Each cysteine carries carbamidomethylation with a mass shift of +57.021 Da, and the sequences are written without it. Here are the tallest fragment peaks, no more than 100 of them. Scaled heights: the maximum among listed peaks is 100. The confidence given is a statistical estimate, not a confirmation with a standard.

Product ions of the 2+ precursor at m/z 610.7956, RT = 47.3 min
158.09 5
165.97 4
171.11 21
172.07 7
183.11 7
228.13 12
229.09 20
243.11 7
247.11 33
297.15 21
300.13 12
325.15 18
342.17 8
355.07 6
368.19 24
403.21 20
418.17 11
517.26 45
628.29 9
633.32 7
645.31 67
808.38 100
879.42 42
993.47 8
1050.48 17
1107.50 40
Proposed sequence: VQNAYGAEQIQ - moderate
Marked peaks: 808.38 [y7], 645.31 [y6], 517.26 [y4], 879.42 [y8], 325.15 [b3-NH3], 228.13 [b2], 628.29 [y6-NH3], 993.47 [y9], 342.17 [b3], 243.11 [int(QN)]

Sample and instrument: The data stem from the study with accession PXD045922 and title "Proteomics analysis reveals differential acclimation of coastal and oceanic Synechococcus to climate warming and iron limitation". Experimental condition: organism: Synechococcus sp; material: cells; medium: Aquil synthetic seawater. Enzymatic digestion was performed using trypsin. Acquisition was done on Q Exactive.